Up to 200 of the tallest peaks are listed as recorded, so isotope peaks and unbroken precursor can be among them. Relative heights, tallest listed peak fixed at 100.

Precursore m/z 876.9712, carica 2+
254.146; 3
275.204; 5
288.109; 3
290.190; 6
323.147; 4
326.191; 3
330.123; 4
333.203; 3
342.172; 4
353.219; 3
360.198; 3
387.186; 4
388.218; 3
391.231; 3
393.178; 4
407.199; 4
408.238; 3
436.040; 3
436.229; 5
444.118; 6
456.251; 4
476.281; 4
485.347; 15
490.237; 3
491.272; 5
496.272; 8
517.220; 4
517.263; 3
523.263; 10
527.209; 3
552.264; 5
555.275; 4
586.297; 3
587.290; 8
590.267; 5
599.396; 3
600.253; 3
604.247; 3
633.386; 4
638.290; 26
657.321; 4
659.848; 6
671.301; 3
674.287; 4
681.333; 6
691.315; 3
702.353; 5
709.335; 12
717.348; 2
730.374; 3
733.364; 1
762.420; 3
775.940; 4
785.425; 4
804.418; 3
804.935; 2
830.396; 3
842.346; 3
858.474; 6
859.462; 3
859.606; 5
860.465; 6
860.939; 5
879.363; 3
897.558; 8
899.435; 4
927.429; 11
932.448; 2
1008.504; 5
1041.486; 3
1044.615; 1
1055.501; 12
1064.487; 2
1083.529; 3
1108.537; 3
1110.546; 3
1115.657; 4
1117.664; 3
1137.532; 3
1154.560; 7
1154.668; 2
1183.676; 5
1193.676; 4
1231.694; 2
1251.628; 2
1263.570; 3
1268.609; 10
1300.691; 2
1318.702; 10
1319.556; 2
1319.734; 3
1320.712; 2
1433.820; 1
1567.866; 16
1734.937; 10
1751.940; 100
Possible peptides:
#1 GQHLSDAFAQVNPLKK [99%]
Modified residues: none
Calculated monoisotopic mass: 1751.9319 Da
Precursor mass error: -2.3 ppm
Bond coverage: 12 of 15
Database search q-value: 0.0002
Taxon: Homo sapiens
Measured neutral mass: 1751.928 Da
Fragment assignments:
- 275.204: y2
- 323.147: b3
- 387.186: int LSDA
- 408.238: a4
- 436.229: b4
- 485.347: y4
- 523.263: b5
- 599.396: y5
- 638.290: b6
- 681.333: a7
- 691.315: b7-H2O
- 709.335: b7
- 897.558: y8
- 899.435: a9
- 927.429: b9
- 1044.615: y9
- 1055.501: b10
- 1115.657: y10
- 1137.532: b11-NH3
- 1154.560: b11
- 1268.609: b12
- 1300.691: y12-NH3
- 1567.866: y14

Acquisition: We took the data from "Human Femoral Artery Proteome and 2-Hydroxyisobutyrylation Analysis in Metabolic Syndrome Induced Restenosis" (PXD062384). Sample from Homo sapiens. Protein cleavage by trypsin. Measurements were performed with timsTOF Pro as the instrument. Processing: isotope clusters collapsed and converted to charge 1; other peaks left as measured.